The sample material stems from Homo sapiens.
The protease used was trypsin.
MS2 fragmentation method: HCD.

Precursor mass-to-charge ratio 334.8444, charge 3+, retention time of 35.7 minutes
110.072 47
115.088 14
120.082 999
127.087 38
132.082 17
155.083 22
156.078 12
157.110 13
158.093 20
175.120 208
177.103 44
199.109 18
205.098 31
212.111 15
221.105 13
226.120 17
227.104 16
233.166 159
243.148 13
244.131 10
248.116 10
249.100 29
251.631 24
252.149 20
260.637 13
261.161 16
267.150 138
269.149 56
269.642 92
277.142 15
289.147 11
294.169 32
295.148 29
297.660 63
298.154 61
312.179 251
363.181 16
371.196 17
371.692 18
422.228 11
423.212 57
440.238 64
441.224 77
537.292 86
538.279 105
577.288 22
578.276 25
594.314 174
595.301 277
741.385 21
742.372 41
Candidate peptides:
#1 LFFGPQ(deam)HR 99%
Theoretical neutral mass: 1001.5083 Da
Precursor mass error: +3.1 ppm
Source protein: Fermitin family homolog 3 (FERMT3, Q86UX7)
Observed mass: 1001.511 Da
Stretches of unproven order: L1-F2
Ion assignments: y1 = 175.120, y2 = 312.179, y3 = 441.224, y4 = 538.279, y4++ = 269.642, y5 = 595.301, y5++ = 298.154, y6 = 742.372, y6++ = 371.692, b2 = 261.161, y1-H2O = 157.110, y1-NH3 = 158.093, y2-H2O = 294.169, y2-NH3 = 295.148, y3-H2O = 423.212, y5-NH3 = 578.276, y6-NH3++ = 363.181, b2-H2O = 243.148, a2 = 233.166, internal GP-CO = 127.087, internal GP = 155.083, internal FG-CO = 177.103, internal PQ(deam)-CO = 199.109, internal FG = 205.098, internal PQ(deam) = 227.104, imm H = 110.072, imm F = 120.082